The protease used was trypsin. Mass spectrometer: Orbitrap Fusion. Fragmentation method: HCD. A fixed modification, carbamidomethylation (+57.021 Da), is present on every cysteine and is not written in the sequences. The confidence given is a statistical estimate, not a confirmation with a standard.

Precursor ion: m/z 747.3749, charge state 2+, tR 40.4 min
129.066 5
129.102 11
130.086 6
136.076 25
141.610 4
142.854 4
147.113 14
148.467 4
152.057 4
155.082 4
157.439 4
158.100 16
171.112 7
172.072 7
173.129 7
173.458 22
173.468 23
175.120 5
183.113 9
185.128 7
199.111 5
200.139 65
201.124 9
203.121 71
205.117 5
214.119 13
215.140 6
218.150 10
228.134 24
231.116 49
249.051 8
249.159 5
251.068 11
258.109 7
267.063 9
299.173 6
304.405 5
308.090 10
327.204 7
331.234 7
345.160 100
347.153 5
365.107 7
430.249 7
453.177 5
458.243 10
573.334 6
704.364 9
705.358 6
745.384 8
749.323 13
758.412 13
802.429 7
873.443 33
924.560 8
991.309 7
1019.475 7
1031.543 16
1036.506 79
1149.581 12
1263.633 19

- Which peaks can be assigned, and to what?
  y1 at 147.113, y2 at 218.150, y3 at 331.234, y5 at 573.334, y7 at 758.412, y8 at 873.443, y9 at 1036.506, y10 at 1149.581, y11 at 1263.633, b2 at 231.116, b3 at 345.160, b4 at 458.243, y1-H2O at 129.102, y1-NH3 at 130.086, y2-H2O at 200.139, y2-NH3 at 201.124, y9-NH3 at 1019.475, a2 at 203.121, a4 at 430.249, int(LA) at 185.128, int(VN) at 214.119, int(NI) at 228.134, int(VNI) at 327.204, imm(Y) at 136.076

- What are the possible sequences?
  MVNIYDNANQLAK (very strong)

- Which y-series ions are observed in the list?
  y1, y2, y3, y5, y7, y8, y9, y10 and y11.

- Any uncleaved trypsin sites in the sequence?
  None were missed.

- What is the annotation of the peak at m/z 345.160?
  m/z: 345.160 | Ion: b3 | Description: the first 3 residues (MVN), charge 1+

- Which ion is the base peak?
  The peak at m/z 345.160 comes from b3, that is, the first 3 residues (MVN), charge 1+.